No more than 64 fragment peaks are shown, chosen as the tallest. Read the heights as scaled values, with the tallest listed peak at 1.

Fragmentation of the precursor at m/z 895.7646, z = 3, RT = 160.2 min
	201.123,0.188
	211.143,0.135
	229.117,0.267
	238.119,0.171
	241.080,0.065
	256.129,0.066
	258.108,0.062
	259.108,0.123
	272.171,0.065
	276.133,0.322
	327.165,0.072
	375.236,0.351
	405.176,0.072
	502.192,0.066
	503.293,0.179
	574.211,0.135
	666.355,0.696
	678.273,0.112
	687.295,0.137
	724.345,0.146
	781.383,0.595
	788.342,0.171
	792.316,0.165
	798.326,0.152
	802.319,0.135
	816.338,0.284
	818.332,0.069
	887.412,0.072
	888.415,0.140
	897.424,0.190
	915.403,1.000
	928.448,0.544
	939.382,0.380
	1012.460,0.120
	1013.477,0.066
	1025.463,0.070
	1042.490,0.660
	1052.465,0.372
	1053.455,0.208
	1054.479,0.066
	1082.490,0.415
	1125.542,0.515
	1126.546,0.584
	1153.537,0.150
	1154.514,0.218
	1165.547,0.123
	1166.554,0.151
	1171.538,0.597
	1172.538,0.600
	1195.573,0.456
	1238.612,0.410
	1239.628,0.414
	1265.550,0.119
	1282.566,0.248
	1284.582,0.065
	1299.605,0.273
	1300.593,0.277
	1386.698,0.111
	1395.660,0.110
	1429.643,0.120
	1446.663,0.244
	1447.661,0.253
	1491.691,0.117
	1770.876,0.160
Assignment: IDIC(+45.99)TSHVPLIFQENFDYQSLR with an M+1 precursor
Estimated confidence: 75%
Could also be: IDIC(+45.99)TSHVPLIFQ(+0.98)ENFDYQSLR (confidence 10%)
The 1 Da shift has two readings: isotope or deamidation.
Protein match: Translation initiation factor eIF2B subunit epsilon (GCD6, P32501) | Protein positions: 235-256 | Species: Saccharomyces cerevisiae
Ions assigned for the first candidate: a2 201.123 | internal PL 211.143 | b2 229.117 | internal QE 258.108 | internal FQ 276.133 | y3 375.236 | internal FQE 405.176 | y4 503.293 | y5 666.355 | y6 781.383 | a7 788.342 | b7-H2O 798.326 | b7 816.338 | a8 887.412 | a8 isotope 888.415 | b8 915.403 | y7 928.448 | b9 1012.460 | y8-NH3 1025.463 | y8 1042.490 | b18-H2O²⁺ 1082.490 | b10 1125.542 | b10 isotope 1126.546 | y9-H2O 1153.537 | y9-NH3 1154.514 | y9 1171.538 | y9 isotope 1172.538 | b11 1238.612 | y10-NH3 1282.566 | y10 1299.605 | y11-NH3 1429.643 | y11 1446.663 | y11 isotope 1447.661

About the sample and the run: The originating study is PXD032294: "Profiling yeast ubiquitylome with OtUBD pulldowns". Sample: Saccharomyces cerevisiae. Conditions of this sample: material: whole cell lysate, affinity pulldown eluate; medium: YPD; time: mid-exponential phase. Peptides were produced with trypsin as the protease. The instrument in this experiment was Q Exactive.